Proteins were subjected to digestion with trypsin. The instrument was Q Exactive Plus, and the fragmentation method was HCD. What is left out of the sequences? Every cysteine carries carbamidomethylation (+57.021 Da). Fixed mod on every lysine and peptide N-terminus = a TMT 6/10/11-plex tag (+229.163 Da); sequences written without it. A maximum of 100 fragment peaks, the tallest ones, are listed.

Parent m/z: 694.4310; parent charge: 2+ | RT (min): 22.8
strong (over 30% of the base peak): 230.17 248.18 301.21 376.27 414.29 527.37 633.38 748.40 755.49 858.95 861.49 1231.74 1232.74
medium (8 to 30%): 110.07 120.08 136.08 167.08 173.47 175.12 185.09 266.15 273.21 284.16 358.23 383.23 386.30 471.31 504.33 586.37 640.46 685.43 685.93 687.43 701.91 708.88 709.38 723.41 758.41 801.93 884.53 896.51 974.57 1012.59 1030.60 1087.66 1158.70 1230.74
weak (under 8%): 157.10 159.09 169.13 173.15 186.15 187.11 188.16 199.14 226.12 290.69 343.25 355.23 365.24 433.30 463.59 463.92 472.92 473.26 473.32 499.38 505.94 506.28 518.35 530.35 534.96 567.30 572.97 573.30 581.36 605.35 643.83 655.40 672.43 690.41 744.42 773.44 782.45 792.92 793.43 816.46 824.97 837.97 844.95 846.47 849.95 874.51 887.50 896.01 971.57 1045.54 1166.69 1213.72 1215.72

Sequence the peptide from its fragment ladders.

Given a precursor m/z of 694.4310 and a charge of 2+, the neutral mass equals 1386.847 Da.

Take water plus a proton (19.018) as the start and read the y series from the C-terminus:
y1 376.27: +357.25 = K(+229.16)
y2 504.33: +128.06 = Q
y3 633.38: +129.05 = E
y4 748.40: +115.02 = D
y5 861.49: +113.09 = L/I
y6 974.57: +113.08 = L/I
y7 1087.66: +113.09 = L/I
End of the y ladder to MH+: 300.19 = A with the terminal +229.16

b-ion series, N-terminus onward, starting at 1.007 (a proton):
b1 301.21: +300.20 = A with the terminal +229.16
b2 414.29: +113.08 = L/I
b3 527.37: +113.08 = L/I
b4 640.46: +113.09 = L/I
b5 755.49: +115.03 = D
b6 884.53: +129.04 = E
b7 1012.59: +128.06 = Q
End of the b ladder to MH+ - H2O: 357.25 = K(+229.16)

The matched peptide reads ALLLDEQK and has a calculated mass of 1386.849 Da. Caveat: nothing in these steps tells L from I.

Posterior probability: 99%
Ions assigned: 230.17 intact tag | 273.21 a1+ | 301.21 b1+ | 376.27 y1+ | 386.30 a2+ | 414.29 b2+ | 499.38 a3+ | 504.33 y2+ | 527.37 b3+ | 633.38 y3+ | 640.46 b4+ | 685.43 p-H2O++ | 685.93 p-H2O++ isotope | 748.40 y4+ | 755.49 b5+ | 861.49 y5+ | 884.53 b6+ | 974.57 y6+ | 1012.59 b7+ | 1087.66 y7+